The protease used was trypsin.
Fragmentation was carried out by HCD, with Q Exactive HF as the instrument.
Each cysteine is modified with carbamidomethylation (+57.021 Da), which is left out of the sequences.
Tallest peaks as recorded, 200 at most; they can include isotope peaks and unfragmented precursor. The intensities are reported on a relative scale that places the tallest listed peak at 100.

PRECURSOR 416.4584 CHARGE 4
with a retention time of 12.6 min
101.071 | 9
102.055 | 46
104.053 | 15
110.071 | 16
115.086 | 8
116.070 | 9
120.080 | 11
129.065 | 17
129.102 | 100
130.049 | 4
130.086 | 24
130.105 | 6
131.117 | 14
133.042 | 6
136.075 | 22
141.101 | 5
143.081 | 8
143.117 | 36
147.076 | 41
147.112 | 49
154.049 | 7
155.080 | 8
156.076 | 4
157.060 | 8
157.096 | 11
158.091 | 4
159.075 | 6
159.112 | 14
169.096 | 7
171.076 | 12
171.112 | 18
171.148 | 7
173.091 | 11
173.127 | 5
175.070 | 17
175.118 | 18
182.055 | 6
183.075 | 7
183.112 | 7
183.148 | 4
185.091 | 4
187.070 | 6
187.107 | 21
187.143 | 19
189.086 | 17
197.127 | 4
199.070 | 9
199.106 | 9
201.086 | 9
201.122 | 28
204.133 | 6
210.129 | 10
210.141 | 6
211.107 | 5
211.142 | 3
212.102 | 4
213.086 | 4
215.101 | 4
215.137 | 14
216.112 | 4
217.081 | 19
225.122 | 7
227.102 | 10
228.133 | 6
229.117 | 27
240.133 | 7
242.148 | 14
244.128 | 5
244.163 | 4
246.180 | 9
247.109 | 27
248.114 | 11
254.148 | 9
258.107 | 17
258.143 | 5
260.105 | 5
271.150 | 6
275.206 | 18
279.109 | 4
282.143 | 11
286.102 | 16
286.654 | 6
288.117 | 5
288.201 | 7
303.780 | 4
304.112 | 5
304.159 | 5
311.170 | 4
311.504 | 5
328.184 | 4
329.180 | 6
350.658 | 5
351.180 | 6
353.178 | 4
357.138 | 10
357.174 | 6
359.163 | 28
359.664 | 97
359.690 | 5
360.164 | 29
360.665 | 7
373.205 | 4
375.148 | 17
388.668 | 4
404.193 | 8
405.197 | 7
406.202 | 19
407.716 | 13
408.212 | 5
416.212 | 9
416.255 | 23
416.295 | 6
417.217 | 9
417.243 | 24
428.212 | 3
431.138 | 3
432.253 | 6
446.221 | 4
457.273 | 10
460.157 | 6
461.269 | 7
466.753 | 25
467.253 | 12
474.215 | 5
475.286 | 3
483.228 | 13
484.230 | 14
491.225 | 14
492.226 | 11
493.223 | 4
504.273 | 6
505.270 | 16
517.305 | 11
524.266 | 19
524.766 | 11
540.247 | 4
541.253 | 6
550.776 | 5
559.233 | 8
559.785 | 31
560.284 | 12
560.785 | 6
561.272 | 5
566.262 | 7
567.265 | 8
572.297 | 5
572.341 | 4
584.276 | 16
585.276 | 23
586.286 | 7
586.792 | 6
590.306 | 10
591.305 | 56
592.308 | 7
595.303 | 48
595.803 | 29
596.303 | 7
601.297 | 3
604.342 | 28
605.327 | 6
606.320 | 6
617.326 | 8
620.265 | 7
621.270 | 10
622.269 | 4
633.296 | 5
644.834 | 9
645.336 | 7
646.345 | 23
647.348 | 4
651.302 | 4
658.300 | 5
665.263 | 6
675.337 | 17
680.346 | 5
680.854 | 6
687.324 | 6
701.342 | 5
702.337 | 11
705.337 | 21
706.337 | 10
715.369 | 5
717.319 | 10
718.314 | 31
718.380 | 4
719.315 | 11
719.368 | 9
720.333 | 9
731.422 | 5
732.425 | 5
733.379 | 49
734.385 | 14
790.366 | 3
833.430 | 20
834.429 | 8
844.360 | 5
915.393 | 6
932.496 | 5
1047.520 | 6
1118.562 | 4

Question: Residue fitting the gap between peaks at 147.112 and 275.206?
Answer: Gap of 128.094 observed, consistent with residue mass 128.095 for lysine (K).

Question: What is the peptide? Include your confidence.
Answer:
#1 SSEAVAADVKDEGEKK - 99%

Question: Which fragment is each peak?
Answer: 102.055 is immonium E, 129.102 is y1-H2O+, 130.086 is y1-NH3+, 130.105 is y1-H2O+ isotope, 147.076 is a2+, 147.112 is y1+, 157.060 is b2-H2O+, 175.070 is b2+, 242.148 is int AVA, 258.107 is int AAD, 275.206 is y2+, 286.102 is b3-H2O+, 286.654 is y5-H2O++, 288.117 is int SEA, 304.112 is b3+, 311.504 is y8+++, 357.138 is b4-H2O+, 357.174 is int VAAD, 375.148 is b4+, 408.212 is y7-H2O++, 431.138 is int DEGE, 446.221 is a5+, 461.269 is y4+, 466.753 is y8++, 467.253 is y8++ isotope, 474.215 is b5+, 524.266 is y9++, 524.766 is y9++ isotope, 550.776 is y10-H2O++, 559.785 is y10++, 560.284 is y10++ isotope, 560.785 is y10++ 2nd isotope, 572.297 is y5-H2O+, 590.306 is y5+, 595.303 is y11++, 595.803 is y11++ isotope, 596.303 is y11++ 2nd isotope, 644.834 is y12++, 645.336 is y12++ isotope, 687.324 is y6-H2O+, 705.337 is y6+, 706.337 is y6+ isotope, 833.430 is y7+, 834.429 is y7+ isotope, 932.496 is y8+, 1047.520 is y9+, 1118.562 is y10+

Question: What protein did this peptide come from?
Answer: Claspin-like (LOC116292010, A0A6P8HR02, Actinia tenebrosa), residues 190 to 205.

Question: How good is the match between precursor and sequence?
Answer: Taking 416.4600 as the calculated m/z, the error equals -3.8 ppm.